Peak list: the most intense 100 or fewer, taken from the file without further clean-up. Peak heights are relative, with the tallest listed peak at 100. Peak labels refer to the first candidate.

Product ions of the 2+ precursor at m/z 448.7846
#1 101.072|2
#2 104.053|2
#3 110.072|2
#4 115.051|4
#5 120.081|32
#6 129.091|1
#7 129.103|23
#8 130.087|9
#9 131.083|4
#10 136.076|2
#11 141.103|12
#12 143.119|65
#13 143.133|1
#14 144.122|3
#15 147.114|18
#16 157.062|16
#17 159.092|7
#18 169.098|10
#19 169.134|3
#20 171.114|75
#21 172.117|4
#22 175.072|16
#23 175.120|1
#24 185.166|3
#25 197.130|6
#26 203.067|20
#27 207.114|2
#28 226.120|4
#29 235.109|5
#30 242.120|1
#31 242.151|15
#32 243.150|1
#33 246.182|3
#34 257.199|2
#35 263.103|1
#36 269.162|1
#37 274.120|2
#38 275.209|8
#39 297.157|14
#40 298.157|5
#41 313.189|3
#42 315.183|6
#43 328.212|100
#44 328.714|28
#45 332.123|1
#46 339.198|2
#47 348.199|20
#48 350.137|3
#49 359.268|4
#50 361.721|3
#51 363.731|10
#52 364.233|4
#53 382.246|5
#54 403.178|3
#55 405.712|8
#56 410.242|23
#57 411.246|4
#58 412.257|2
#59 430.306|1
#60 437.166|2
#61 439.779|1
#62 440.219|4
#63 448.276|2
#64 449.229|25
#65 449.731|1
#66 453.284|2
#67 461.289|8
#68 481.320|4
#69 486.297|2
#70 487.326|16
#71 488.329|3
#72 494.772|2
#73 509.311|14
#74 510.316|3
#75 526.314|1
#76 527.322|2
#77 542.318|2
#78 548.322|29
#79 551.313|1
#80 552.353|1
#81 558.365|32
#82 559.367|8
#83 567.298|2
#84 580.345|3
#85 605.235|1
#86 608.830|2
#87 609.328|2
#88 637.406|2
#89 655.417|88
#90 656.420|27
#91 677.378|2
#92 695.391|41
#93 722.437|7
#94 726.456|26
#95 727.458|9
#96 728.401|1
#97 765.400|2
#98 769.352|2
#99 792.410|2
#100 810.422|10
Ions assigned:
- 147.114: y1
- 246.182: y2
- 359.268: y3
- 430.306: y4
- 487.326: y5
- 558.365: y6
- 655.417: y7
- 328.212: y7(2+)
- 726.456: y8
- 363.731: y8(2+)
- 171.114: b2
- 242.151: b3
- 410.242: b5
- 129.103: y1-H2O
- 130.087: y1-NH3
- 143.119: a2
- 382.246: a5
- 439.779: parent-H2O(2+)
- 141.103: int. AP-CO
- 169.098: int. AP
- 226.120: int. PAG
- 297.157: int. APAG
- 313.189: int. AGAL
- 509.311: int. PAGALV
- 144.122: a2 13C
- 172.117: b2 13C
- 298.157: int. APAG 13C
- 328.714: y7(2+) 13C
- 364.233: y8(2+) 13C
- 411.246: b5 13C
- 488.329: y5 13C
- 510.316: int. PAGALV 13C
- 559.367: y6 13C
- 656.420: y7 13C
- 727.458: y8 13C
Candidates:
  GLAPAGALVK, probability 0.99
Formula: C41H73N11O11; Calculated monoisotopic mass: 895.5491 Da; Error: +6.2 ppm; Matched intensity: 65%; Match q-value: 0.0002; Source protein: Large ribosomal subunit protein uL15 (rplO, A0A4P6HP19); Neutral mass: 895.555 Da; Order not fixed by the main ion series: G1-L2

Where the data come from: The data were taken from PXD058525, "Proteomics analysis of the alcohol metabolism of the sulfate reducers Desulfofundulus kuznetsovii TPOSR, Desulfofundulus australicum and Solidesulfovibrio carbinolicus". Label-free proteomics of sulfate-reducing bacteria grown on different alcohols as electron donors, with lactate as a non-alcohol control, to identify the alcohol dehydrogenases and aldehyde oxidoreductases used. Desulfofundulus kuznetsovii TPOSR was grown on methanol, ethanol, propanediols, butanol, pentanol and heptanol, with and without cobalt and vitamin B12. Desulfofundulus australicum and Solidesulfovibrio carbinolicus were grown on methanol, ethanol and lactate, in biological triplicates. The protease here was trypsin. The instrument was Orbitrap Exploris 480, and the fragmentation method was HCD.